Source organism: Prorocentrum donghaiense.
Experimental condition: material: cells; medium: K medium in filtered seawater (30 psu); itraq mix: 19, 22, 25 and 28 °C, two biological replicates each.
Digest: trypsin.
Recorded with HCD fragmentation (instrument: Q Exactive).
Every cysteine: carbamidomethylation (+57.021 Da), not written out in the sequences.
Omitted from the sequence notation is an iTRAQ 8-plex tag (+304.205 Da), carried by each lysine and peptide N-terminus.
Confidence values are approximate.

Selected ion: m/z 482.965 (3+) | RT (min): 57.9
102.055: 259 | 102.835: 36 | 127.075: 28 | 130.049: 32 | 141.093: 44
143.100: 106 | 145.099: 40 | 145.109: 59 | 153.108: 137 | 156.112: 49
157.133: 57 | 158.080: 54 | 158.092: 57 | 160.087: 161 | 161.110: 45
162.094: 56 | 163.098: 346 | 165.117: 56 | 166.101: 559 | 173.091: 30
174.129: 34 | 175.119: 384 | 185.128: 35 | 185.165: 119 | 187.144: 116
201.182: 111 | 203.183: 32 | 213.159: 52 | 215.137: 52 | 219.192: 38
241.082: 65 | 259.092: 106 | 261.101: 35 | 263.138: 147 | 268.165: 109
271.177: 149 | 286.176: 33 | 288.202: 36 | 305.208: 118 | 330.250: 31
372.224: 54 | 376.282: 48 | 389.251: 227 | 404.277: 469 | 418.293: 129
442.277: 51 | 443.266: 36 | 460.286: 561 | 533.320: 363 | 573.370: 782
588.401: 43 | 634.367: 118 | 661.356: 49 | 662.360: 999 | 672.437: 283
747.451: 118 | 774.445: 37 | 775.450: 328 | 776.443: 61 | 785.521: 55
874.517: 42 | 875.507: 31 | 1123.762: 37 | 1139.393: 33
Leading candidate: VEELVIATLR, firm
Chemical formula: C58[13C]7H115N16[15N]O19
Theoretical neutral mass: 1445.8760 Da
Matched intensity: 69%
Bond coverage: 9 of 9
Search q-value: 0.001
Precursor neutral mass: 1445.873 Da
Order not fixed by the main ion series: none
Peak identities:
- 662.360: b3
- 573.370: y5
- 460.286: y4
- 404.277: b1
- 175.119: y1
- 533.320: b2
- 775.450: b4
- 672.437: y6
- 102.055: immonium E
- 389.251: y3
- 271.177: y2-17
- 185.165: internal-LV-28
- 634.367: a3
- 747.451: a4
- 187.144: internal-TL-28
- 268.165: internal-IAT-18
- 259.092: internal-EE
- 241.082: internal-EE-18
- 158.092: y1-17
- 157.133: internal-IA-28
- 785.521: y7
- 372.224: y3-17
- 215.137: internal-TL
- 213.159: internal-LV
- 442.277: y4-18
- 376.282: a1
- 874.517: b5
- 443.266: y4-17
- 288.202: y2
- 185.128: internal-IA
- 286.176: internal-IAT
- 173.091: internal-AT